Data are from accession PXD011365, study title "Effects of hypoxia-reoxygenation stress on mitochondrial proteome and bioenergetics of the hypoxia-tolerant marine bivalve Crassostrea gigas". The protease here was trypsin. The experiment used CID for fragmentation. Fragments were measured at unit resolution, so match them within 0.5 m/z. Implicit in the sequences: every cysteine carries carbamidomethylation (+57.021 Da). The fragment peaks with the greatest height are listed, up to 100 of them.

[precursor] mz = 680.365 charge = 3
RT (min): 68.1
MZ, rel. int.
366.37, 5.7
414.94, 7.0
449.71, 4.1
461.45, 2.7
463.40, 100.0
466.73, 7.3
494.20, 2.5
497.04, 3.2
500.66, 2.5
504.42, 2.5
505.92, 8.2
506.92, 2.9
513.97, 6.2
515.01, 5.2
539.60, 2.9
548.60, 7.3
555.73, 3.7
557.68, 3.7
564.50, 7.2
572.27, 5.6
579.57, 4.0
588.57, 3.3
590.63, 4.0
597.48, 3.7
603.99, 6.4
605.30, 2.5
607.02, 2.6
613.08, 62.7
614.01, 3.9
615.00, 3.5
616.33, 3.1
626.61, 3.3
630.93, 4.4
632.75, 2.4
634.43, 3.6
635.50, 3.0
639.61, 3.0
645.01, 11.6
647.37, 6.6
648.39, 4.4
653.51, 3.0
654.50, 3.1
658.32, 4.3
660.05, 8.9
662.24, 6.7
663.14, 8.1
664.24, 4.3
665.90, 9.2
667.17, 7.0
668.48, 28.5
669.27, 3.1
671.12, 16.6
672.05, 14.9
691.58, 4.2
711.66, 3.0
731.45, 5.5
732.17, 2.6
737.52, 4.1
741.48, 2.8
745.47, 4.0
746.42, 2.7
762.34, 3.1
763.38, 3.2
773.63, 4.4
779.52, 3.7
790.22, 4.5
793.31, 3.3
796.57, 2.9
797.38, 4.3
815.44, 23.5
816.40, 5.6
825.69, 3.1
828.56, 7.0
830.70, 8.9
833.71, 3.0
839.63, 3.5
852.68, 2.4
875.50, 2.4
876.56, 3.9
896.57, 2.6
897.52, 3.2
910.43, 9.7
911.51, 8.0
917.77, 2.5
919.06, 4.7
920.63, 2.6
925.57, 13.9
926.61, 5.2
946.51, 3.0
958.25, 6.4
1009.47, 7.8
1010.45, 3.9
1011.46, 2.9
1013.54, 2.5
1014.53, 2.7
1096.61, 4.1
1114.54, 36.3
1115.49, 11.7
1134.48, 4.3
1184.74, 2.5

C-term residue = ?
Residue: lysine (K).

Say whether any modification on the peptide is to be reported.
No, there is none to report.

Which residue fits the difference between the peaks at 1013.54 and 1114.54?
The peaks are 101.00 apart, matching threonine (T) with residue mass 101.05.

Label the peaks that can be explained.
- y6, 634.43
- y7, 731.45
- y8, 828.56
- y9, 925.57
- y9^2, 463.40
- y12^2, 613.08
- b7, 605.30
- b9, 815.44
- b11, 1013.54
- b12, 1114.54
- b9 13C, 816.40
- y9 13C, 926.61
- b12 13C, 1115.49

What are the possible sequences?
AQSSSSGPIPTTPPPPPPVPK
Conf.: 99%

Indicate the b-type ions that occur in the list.
b7, b9, b11 and b12.